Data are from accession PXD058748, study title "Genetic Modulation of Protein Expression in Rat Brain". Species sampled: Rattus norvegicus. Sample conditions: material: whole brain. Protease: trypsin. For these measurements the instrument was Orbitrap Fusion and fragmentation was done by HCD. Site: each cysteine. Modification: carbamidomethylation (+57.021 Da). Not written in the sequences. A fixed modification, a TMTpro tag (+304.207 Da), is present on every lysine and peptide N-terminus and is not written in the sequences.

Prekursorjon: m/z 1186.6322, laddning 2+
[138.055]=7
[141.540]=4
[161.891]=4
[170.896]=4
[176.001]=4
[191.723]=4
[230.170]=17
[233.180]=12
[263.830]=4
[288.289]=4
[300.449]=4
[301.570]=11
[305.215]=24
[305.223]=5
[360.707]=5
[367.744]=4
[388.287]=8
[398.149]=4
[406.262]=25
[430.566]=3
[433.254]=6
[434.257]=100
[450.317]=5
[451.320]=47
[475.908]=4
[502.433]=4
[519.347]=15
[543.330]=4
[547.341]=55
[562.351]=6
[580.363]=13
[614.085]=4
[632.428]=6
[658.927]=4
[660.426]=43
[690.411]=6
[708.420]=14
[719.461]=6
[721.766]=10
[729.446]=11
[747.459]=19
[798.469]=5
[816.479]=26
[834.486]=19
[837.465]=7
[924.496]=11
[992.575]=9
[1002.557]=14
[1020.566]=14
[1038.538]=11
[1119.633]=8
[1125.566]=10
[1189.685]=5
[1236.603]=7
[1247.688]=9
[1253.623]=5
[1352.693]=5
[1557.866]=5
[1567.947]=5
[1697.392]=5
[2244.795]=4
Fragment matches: 434.257 [b1], 547.341 [b2], 451.320 [y1], 660.426 [b3], 816.479 [b5-H2O], 406.262 [a1], 305.215 [cleaved tag], 834.486 [b5], 747.459 [b4], 519.347 [a2], 708.420 [y3], 1020.566 [b6], 1002.557 [b6-H2O], 580.363 [y2], 924.496 [y5], 1038.538 [y6], 729.446 [b4-H2O], 1125.566 [y7], 992.575 [a6], 1247.688 [b8], 1119.633 [b7], 1236.603 [y8-NH3], 837.465 [y4], 562.351 [y2-H2O], 719.461 [a4], 632.428 [a3], 690.411 [y3-H2O], 1352.693 [y9], 1253.623 [y8]
Putative peptide: ELLSSWVQSNSEQEK 99%
PTMs: only the fixed ones
Elemental formula: C91[13C]14H168N22[15N]4O35
Precursor mass error: -0.8 ppm
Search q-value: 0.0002
Protein match: Inter-alpha-trypsin inhibitor heavy chain 5 (Itih5, M0RAR2)
Position in protein: 628-642
Observed mass: 2371.250 Da